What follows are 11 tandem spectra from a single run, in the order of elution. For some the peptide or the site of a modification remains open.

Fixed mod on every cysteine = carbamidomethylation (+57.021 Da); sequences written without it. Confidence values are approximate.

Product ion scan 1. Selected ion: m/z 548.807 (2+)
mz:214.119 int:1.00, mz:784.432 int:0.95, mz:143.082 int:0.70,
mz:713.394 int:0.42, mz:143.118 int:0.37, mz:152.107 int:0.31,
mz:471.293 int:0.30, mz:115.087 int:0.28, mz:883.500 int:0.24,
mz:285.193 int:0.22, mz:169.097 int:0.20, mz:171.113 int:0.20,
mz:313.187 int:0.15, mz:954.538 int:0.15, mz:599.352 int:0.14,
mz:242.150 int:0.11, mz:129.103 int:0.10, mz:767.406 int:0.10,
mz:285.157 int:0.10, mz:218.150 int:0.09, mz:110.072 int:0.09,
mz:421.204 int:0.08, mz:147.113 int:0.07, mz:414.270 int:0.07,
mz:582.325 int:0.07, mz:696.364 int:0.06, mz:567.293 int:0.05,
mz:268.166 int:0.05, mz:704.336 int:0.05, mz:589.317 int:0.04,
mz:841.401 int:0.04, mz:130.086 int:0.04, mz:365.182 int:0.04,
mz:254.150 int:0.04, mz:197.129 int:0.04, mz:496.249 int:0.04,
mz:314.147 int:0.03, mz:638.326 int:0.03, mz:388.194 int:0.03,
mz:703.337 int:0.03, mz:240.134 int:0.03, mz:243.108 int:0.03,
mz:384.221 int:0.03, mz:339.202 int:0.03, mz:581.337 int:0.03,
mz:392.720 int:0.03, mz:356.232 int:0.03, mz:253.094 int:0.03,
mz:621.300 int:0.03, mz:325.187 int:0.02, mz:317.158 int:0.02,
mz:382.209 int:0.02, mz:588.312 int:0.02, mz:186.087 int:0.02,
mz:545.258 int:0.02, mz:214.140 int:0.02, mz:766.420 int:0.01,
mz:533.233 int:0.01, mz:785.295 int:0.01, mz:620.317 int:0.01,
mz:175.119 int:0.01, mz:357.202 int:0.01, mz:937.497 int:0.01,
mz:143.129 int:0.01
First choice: AAAVANQGK(cr)AK [0.99]
Mods: crotonylation on K9
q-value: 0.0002
From protein: 2,3-bisphosphoglycerate-dependent phosphoglycerate mutase (gpmA, P62709)
Observed mass: 1095.599 Da
Fragment assignments: 115.087 is a2, 129.103 is y1-H2O, 130.086 is y1-NH3, 143.082 is b2, 143.118 is AV-CO internal, 147.113 is y1, 171.113 is AV internal, 186.087 is AN internal, 214.119 is b3, 218.150 is y2, 242.150 is AAV internal, 243.108 is NQ internal, 254.150 is GK(cr) internal, 268.166 is K(cr)A internal, 285.157 is VAN internal, 285.193 is a4, 313.187 is b4, 314.147 is ANQ internal, 325.187 is GK(cr)A internal, 356.232 is a5, 357.202 is y6(2+), 382.209 is QGK(cr) internal, 384.221 is b5, 392.720 is y7(2+), 414.270 is y3, 471.293 is y4, 496.249 is NQGK(cr) internal, 582.325 is y5-NH3, 599.352 is y5, 696.364 is y6-NH3, 713.394 is y6, 767.406 is y7-NH3, 784.432 is y7, 883.500 is y8, 954.538 is y9

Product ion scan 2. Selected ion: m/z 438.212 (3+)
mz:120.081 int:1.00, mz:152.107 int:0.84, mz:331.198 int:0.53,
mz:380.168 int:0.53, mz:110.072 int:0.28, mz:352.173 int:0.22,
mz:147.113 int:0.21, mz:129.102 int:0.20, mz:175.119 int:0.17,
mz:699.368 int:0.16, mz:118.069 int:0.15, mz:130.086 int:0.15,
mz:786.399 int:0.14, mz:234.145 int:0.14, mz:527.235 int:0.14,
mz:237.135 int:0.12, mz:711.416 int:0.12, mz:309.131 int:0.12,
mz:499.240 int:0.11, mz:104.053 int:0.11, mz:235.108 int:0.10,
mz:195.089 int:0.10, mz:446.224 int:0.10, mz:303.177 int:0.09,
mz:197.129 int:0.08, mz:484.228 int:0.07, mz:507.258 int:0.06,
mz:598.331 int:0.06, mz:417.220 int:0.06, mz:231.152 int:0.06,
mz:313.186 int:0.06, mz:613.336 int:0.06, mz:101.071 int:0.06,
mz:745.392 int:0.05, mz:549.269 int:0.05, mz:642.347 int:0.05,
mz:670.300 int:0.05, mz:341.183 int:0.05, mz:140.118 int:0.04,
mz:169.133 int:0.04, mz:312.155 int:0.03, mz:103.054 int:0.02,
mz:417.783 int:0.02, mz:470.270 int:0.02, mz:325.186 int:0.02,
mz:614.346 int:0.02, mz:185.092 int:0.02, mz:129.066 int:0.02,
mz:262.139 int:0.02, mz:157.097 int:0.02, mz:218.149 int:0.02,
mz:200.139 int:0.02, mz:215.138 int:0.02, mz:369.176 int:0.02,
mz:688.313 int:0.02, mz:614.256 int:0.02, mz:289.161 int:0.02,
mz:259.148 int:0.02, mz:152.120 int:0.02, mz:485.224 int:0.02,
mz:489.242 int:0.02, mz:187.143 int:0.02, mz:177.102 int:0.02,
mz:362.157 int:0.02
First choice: HGGGAFSGK(cr)DPSK [0.90]
Mods: crotonylation on K9
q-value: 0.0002
From protein: S-adenosylmethionine synthase (metK, P0A819)
Observed mass: 1311.614 Da
Fragment assignments: 101.071 is GA-CO internal, 110.072 is immonium H, 120.081 is immonium F, 129.066 is GA internal, 129.102 is y1-H2O, 130.086 is y1-NH3, 147.113 is y1, 157.097 is y3-H2O(2+), 185.092 is PS internal, 195.089 is b2, 234.145 is y2, 235.108 is FS internal, 309.131 is b4, 312.155 is K(cr)D internal, 313.186 is y3-H2O, 331.198 is y3, 341.183 is y6-H2O(2+), 352.173 is a5, 362.157 is b5-H2O, 369.176 is GK(cr)D internal, 380.168 is b5, 446.224 is y4, 499.240 is a6, 527.235 is b6, 642.347 is y5, 699.368 is y6, 786.399 is y7

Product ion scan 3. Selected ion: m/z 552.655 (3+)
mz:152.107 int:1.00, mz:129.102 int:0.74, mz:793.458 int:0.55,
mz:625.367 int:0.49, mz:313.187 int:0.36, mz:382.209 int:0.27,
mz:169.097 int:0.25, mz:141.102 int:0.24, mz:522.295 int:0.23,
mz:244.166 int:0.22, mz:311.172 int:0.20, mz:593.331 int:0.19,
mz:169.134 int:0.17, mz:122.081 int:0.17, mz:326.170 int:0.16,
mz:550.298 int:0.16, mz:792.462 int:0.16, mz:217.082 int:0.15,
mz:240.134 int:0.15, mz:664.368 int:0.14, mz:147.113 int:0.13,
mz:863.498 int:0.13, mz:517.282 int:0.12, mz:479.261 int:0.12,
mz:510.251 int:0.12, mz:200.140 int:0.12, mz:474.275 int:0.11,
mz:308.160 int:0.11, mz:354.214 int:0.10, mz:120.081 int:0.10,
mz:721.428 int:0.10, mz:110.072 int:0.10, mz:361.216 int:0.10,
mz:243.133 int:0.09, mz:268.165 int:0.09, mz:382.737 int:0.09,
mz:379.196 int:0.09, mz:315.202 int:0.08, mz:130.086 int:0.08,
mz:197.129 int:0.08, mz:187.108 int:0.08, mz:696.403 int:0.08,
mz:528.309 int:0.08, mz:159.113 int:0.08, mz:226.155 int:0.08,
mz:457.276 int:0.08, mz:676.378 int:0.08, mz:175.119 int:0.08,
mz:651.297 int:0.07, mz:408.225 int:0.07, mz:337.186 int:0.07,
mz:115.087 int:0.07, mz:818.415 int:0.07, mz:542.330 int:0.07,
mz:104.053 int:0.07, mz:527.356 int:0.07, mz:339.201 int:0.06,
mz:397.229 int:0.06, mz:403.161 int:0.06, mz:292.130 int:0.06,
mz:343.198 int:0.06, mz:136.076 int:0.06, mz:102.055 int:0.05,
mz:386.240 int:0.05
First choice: AKPVEK(cr)AAPAPAAAAPK [0.70] / AK(cr)PVEKAAPAPAAAAPK [0.25]
Localization is not certain.
From protein: PTS system mannose-specific EIIAB component (manX, P69799)
Observed mass: 1654.943 Da
Fragment assignments for the first candidate: 102.055 is immonium E, 129.102 is y1-H2O, 130.086 is y1-NH3, 147.113 is y1, 200.140 is b2, 226.155 is y2-H2O, 240.134 is AAP internal, 244.166 is y2, 308.160 is PVE-H2O internal, 311.172 is AAPA internal, 313.187 is y7(2+), 315.202 is y3, 326.170 is PVE internal, 337.186 is APAP internal, 339.201 is K(cr)AA internal, 361.216 is b6(2+), 382.209 is PAAAA internal, 386.240 is y4, 397.229 is y9(2+), 408.225 is PAPAA internal, 457.276 is y5, 479.261 is PAPAAA internal, 522.295 is PVEK(cr) internal, 528.309 is y6, 593.331 is PVEK(cr)A internal, 625.367 is y7, 664.368 is PVEK(cr)AA internal, 696.403 is y8, 721.428 is b6, 792.462 is b7, 793.458 is y9, 863.498 is b8

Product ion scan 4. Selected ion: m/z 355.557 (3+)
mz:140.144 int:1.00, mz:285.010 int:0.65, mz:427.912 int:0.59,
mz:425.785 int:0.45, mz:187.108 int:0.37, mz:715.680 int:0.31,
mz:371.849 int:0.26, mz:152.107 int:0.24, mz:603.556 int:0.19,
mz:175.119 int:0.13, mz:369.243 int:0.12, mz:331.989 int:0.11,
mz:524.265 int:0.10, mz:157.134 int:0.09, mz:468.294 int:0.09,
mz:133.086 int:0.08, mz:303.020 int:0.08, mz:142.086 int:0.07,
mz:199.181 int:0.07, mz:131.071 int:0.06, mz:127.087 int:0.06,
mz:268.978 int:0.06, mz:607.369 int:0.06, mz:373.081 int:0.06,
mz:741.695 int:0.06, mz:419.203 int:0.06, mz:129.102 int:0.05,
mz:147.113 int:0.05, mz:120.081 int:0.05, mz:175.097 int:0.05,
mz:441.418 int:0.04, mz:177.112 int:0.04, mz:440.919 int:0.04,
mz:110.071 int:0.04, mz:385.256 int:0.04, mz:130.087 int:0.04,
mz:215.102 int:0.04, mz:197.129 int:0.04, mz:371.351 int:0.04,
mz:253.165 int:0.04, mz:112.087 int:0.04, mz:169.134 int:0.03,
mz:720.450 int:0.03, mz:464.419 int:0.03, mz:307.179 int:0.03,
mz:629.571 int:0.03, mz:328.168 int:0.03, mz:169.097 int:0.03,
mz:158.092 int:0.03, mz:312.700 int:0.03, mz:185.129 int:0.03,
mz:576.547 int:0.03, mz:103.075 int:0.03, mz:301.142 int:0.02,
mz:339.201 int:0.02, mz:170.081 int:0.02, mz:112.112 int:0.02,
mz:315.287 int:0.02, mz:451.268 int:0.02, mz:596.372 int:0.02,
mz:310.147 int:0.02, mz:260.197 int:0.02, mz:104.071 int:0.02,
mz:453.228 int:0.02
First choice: DVLIRPK(cr)R [0.99]
Mods: crotonylation on K7
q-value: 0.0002
From protein: GMP reductase (guaC, Q8X984)
Observed mass: 1063.649 Da
Fragment assignments: 112.087 is immonium R-NH3, 158.092 is y1-NH3, 175.119 is y1, 187.108 is a2, 215.102 is b2, 312.700 is y4(2+), 339.201 is b6-NH3(2+), 369.243 is y5(2+), 425.785 is y6(2+), 451.268 is y3-NH3, 468.294 is y3, 607.369 is y4-NH3, 720.450 is y5-NH3

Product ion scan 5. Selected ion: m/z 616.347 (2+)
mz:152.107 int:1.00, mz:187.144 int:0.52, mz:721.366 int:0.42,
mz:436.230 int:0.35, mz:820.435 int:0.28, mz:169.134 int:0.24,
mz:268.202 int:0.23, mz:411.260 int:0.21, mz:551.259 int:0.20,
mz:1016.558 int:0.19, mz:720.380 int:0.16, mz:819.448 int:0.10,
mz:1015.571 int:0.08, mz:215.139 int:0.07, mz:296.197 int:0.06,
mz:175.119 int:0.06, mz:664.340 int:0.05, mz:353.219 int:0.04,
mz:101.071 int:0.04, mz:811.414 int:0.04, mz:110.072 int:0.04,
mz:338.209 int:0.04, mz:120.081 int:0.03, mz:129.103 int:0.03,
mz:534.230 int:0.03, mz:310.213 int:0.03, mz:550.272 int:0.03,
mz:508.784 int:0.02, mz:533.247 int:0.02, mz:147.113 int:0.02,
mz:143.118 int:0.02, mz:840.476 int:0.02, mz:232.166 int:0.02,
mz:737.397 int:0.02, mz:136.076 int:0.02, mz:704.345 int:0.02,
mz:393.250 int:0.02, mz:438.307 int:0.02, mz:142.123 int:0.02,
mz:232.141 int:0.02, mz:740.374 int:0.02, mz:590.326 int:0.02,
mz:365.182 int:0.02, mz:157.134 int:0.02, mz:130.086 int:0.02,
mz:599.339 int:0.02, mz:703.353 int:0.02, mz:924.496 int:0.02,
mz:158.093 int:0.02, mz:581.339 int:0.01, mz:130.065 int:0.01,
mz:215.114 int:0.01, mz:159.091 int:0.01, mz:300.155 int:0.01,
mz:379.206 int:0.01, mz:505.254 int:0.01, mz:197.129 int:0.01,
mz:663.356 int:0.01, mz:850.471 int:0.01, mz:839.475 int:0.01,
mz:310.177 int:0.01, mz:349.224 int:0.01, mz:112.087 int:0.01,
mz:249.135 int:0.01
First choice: (ac)-TVRVAINGFGR [0.85] / other [0.15]
Mods: acetylation on the N-terminus
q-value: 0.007
From protein: D-erythrose-4-phosphate dehydrogenase (epd, P0A9B8)
Observed mass: 1230.679 Da
Fragment assignments: 112.087 is immonium R-NH3, 120.081 is immonium F, 158.093 is y1-NH3, 175.119 is y1, 215.114 is y2-NH3, 215.139 is a2, 232.141 is y2, 379.206 is y3, 436.230 is y4, 533.247 is y5-NH3, 550.272 is y5, 663.356 is y6

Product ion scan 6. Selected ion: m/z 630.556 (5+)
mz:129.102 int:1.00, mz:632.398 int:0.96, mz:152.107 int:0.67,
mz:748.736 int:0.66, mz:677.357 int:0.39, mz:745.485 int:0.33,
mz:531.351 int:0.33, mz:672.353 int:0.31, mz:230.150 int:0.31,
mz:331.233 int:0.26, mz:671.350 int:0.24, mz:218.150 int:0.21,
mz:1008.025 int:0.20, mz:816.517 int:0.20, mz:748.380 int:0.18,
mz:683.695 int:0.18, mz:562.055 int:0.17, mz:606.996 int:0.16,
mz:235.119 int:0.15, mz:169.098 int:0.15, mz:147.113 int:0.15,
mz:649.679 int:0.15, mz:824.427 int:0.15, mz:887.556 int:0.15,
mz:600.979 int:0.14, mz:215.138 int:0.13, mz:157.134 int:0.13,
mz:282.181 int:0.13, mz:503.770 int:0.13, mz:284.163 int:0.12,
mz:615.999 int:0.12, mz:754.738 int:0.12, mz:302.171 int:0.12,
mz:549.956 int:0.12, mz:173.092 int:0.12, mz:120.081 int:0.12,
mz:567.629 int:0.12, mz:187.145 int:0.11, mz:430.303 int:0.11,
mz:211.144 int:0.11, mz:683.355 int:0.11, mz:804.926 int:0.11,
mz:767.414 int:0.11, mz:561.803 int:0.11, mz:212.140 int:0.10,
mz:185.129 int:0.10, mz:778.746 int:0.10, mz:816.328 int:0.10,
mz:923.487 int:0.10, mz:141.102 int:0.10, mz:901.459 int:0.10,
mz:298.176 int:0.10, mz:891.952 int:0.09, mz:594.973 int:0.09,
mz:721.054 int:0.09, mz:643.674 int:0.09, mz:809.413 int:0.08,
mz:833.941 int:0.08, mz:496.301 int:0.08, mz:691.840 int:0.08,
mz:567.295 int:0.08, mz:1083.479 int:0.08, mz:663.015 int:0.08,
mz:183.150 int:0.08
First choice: TKPHVNVGTIGHVDHGK(cr)TTLTAAITTVLAK [0.85] / other [0.15]
Mods: crotonylation on K17
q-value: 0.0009
From protein: Elongation factor Tu (tufA, P0A6N3)
Observed mass: 3147.744 Da
Fragment assignments: 129.102 is y1-H2O, 147.113 is y1, 212.140 is b2-H2O, 218.150 is y2, 230.150 is b2, 284.163 is TTV-H2O internal, 302.171 is TTV internal, 331.233 is y3, 430.303 is y4, 531.351 is y5, 615.999 is b17(3+), 632.398 is y6, 649.679 is b18(3+), 683.355 is b19(3+), 683.695 is b19(3+) M+1, 721.054 is b20(3+), 745.485 is y7, 754.738 is b21(3+), 816.517 is y8, 887.556 is y9, 923.487 is b17(2+)

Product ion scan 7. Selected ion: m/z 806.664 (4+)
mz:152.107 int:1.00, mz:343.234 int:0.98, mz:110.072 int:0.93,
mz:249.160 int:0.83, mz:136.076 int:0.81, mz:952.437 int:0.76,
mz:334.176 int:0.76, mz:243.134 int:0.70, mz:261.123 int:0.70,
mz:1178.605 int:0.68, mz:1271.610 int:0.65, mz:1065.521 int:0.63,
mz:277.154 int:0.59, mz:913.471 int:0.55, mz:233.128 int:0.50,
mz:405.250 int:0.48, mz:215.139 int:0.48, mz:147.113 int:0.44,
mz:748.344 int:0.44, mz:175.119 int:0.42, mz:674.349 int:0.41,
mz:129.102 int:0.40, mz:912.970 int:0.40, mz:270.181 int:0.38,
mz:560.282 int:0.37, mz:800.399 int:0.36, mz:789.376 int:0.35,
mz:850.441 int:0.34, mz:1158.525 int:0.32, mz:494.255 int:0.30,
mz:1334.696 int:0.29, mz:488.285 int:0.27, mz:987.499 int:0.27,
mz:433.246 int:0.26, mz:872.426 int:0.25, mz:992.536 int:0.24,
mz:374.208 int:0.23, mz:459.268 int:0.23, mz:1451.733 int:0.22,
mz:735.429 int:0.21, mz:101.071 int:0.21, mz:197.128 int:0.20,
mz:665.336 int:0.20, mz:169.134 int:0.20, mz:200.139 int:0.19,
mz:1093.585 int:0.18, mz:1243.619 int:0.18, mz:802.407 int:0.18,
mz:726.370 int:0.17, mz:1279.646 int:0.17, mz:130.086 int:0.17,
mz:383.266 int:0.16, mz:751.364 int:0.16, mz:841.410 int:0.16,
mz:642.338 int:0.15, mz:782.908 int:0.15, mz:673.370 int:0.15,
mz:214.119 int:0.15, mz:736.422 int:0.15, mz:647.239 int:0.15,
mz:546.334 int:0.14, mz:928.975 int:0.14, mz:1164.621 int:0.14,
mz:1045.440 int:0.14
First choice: IELSSAQQTDVNLPYITADATGPK(cr)HMNIK [0.90]
Mods: crotonylation on K24
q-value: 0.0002
From protein: Chaperone protein DnaK (dnaK, P0A6Z0)
Observed mass: 3222.627 Da
Fragment assignments: 101.071 is immonium Q, 110.072 is immonium H, 129.102 is y1-H2O, 130.086 is y1-NH3, 136.076 is immonium Y, 147.113 is y1, 215.139 is a2, 243.134 is b2, 374.208 is LPY internal, 642.338 is y5, 726.370 is y13(2+), 782.908 is y14(2+), 802.407 is precursor-NH3(4+), 912.970 is y16(2+), 913.471 is y16(2+) M+1, 992.536 is y8, 1093.585 is y9, 1164.621 is y10, 1279.646 is y11, 1451.733 is y13

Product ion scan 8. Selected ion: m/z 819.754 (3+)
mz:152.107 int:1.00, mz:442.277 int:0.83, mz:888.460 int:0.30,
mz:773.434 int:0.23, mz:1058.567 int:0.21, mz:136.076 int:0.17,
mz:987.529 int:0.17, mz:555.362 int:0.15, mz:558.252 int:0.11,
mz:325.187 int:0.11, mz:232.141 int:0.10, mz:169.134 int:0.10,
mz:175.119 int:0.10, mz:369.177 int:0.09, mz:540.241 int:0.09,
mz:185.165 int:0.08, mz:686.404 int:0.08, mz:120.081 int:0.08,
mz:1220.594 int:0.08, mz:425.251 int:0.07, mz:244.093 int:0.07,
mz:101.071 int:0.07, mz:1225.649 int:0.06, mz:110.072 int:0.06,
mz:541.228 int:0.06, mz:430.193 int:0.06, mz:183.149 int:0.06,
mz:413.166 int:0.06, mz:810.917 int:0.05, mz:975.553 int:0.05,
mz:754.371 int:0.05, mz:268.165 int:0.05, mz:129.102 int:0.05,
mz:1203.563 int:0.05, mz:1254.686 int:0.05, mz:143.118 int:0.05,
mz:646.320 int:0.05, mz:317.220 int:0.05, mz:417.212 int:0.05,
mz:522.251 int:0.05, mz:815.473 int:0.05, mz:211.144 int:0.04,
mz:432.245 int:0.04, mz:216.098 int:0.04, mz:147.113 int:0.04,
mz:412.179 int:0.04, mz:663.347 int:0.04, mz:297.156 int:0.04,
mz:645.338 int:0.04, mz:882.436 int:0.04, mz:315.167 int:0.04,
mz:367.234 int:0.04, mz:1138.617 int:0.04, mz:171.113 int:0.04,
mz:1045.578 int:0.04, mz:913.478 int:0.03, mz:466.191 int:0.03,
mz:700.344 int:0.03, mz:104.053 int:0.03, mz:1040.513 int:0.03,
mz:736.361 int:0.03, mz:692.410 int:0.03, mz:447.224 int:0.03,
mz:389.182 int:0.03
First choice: QSVDQPVQTGYK(cr)AVDSMIPIGR [0.99]
Mods: crotonylation on K12
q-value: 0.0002
From protein: ATP synthase subunit alpha (atpA, P0ABB2)
Observed mass: 2456.240 Da
Fragment assignments: 101.071 is a1, 104.053 is immonium M, 136.076 is immonium Y, 143.118 is AV-CO internal, 171.113 is AV internal, 175.119 is y1, 183.149 is IP-CO internal, 211.144 is IP internal, 216.098 is b2, 232.141 is y2, 244.093 is DQ internal, 268.165 is K(cr)A internal, 297.156 is b3-H2O, 315.167 is b3, 325.187 is QPV internal, 367.234 is K(cr)AV internal, 412.179 is b4-H2O, 413.166 is b4-NH3, 417.212 is GYK(cr) internal, 425.251 is y4-NH3, 430.193 is b4, 442.277 is y4, 540.241 is b5-H2O, 541.228 is b5-NH3, 555.362 is y5, 558.252 is b5, 646.320 is PVQTGY internal, 686.404 is y6, 700.344 is b12(2+), 736.361 is b7-H2O, 754.371 is b7, 773.434 is y7, 882.436 is b8, 888.460 is y8, 987.529 is y9, 1058.567 is y10, 1203.563 is b11, 1254.686 is y11

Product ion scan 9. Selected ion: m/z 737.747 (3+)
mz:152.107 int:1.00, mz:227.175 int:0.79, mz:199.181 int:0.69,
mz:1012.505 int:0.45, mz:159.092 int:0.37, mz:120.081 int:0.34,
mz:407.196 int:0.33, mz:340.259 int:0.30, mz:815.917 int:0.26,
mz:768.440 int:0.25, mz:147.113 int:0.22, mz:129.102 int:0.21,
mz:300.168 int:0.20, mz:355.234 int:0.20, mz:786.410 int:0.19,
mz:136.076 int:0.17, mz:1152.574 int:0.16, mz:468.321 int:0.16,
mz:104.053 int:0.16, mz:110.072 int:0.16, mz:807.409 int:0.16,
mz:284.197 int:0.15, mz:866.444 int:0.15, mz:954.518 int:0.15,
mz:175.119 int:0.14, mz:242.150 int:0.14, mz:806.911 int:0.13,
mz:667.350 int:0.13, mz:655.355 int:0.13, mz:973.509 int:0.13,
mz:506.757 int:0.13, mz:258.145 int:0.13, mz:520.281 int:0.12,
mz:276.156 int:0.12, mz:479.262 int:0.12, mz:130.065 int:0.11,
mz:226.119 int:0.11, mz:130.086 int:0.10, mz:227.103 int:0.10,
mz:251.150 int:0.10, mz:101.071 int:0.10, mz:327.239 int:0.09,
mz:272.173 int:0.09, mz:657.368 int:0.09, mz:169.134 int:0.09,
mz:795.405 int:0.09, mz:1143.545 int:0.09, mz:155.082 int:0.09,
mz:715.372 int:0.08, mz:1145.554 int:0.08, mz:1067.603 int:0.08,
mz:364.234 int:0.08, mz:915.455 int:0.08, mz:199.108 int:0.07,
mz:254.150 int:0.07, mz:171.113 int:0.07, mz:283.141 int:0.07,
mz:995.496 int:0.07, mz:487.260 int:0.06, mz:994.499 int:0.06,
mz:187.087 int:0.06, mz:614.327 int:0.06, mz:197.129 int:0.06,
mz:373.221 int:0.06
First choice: IILLGAPGAGK(cr)GTQAQFIMEK [0.99]
Mods: crotonylation on K11
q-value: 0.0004
From protein: Adenylate kinase (adk, P69442)
Observed mass: 2210.219 Da
Fragment assignments: 101.071 is immonium Q, 104.053 is immonium M, 120.081 is immonium F, 129.102 is y1-H2O, 130.086 is y1-NH3, 147.113 is y1, 155.082 is PG internal, 171.113 is LG internal, 199.181 is a2, 226.119 is GAP internal, 227.175 is b2, 242.150 is LGA internal, 254.150 is GK(cr) internal, 258.145 is y2-H2O, 276.156 is y2, 283.141 is GAPG internal, 284.197 is LLG internal, 340.259 is b3, 355.234 is LLGA internal, 407.196 is y3, 479.262 is PGAGK(cr) internal, 520.281 is y4, 667.350 is y5, 795.405 is y6, 806.911 is y15-H2O(2+), 807.409 is y15-NH3(2+), 815.917 is y15(2+), 866.444 is y7, 994.499 is y8, 995.496 is y8 M+1, 1152.574 is y10

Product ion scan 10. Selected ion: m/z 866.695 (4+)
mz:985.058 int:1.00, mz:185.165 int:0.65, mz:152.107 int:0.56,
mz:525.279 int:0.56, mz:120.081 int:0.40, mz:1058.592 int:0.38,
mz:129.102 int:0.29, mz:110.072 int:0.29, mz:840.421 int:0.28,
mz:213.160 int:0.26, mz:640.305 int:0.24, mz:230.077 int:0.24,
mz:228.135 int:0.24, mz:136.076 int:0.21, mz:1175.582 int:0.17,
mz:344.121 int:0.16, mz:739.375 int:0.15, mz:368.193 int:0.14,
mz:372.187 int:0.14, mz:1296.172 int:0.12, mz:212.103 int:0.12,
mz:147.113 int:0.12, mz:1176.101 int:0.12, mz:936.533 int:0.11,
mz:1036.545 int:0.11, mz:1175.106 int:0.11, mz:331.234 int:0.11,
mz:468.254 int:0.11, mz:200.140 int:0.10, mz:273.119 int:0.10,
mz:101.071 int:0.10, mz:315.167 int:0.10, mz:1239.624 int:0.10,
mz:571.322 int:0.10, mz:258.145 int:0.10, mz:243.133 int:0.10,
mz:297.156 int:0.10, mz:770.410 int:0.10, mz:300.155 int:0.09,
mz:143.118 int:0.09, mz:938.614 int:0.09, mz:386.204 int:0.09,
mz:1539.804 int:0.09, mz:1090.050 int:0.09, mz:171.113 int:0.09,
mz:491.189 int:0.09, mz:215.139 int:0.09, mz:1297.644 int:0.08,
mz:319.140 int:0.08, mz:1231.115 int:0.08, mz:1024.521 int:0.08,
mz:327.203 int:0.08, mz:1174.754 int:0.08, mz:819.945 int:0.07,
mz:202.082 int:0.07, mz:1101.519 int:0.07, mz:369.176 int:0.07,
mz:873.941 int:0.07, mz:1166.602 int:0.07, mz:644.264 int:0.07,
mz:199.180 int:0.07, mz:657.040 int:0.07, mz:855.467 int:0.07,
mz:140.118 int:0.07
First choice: VINDNFGIIEGLMTTVHATTATQK(cr)TVDGPSHK [0.90]
Mods: crotonylation on K24
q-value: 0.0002
From protein: Glyceraldehyde-3-phosphate dehydrogenase A (gapA, P0A9B4)
Observed mass: 3462.751 Da
Fragment assignments: 101.071 is immonium Q, 110.072 is immonium H, 120.081 is immonium F, 129.102 is y1-H2O, 147.113 is y1, 185.165 is a2, 213.160 is b2, 300.155 is IEG internal, 319.140 is NFG internal, 327.203 is b3, 344.121 is NDN internal, 369.176 is VDGP internal, 468.254 is y4, 491.189 is NDNF internal, 525.279 is y5, 640.305 is y6, 739.375 is y7, 840.421 is y8, 873.941 is y16(2+), 1024.521 is y19(2+), 1036.545 is y9, 1090.050 is y20(2+), 1175.106 is y22(2+), 1231.115 is y23-NH3(2+), 1239.624 is y23(2+), 1296.172 is y24(2+)

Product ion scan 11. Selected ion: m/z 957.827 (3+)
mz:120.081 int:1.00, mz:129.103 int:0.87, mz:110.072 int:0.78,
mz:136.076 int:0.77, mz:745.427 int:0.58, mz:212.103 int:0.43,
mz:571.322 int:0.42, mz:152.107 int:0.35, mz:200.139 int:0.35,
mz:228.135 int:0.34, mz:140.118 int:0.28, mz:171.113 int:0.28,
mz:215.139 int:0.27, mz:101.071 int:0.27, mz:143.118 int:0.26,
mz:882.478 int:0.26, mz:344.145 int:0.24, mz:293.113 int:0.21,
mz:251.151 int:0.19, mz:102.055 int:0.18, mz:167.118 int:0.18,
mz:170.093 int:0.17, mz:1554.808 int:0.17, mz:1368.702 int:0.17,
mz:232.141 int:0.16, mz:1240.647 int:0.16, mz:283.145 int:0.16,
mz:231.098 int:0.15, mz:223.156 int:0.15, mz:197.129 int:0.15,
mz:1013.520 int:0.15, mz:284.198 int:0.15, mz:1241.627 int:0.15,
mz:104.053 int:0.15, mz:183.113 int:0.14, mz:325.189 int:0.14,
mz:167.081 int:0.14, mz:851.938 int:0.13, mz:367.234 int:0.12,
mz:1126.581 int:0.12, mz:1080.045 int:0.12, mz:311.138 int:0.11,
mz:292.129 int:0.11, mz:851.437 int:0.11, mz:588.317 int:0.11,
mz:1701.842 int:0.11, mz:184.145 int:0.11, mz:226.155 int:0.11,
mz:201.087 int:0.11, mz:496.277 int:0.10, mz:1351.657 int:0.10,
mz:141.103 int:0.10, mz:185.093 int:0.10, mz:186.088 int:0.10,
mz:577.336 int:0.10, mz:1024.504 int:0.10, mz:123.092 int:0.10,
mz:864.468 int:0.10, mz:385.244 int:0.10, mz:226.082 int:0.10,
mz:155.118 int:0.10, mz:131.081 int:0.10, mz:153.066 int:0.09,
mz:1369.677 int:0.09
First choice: GLLTEAELDDIFSVQNLMHPAYK(cr)AK [0.90]
Mods: crotonylation on K23
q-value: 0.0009
From protein: Aspartate ammonia-lyase (aspA, Q8XDS0)
Observed mass: 2870.459 Da
Fragment assignments: 101.071 is immonium Q, 102.055 is immonium E, 104.053 is immonium M, 110.072 is immonium H, 120.081 is immonium F, 129.103 is y1-H2O, 136.076 is immonium Y, 143.118 is a2, 171.113 is b2, 200.139 is y2-H2O, 284.198 is b3, 344.145 is LDD internal, 367.234 is b4-H2O, 385.244 is b4, 496.277 is b5-H2O, 577.336 is y4, 745.427 is y6, 851.437 is y14(2+), 851.938 is y14(2+) M+1, 882.478 is y7, 1013.520 is y8, 1240.647 is y10, 1351.657 is y11-NH3, 1368.702 is y11, 1554.808 is y13

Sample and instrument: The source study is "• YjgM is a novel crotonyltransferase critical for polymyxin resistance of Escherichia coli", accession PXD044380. Sample organism: Escherichia coli. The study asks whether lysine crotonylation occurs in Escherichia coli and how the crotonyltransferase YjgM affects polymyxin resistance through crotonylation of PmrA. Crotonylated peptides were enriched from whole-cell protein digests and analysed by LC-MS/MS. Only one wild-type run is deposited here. Conditions of this sample: material: whole-cell protein; genotype: wild type; extract: crotonyl-lysine peptide enrichment. The digesting enzyme was trypsin. Instrument and fragmentation method: Q Exactive, HCD.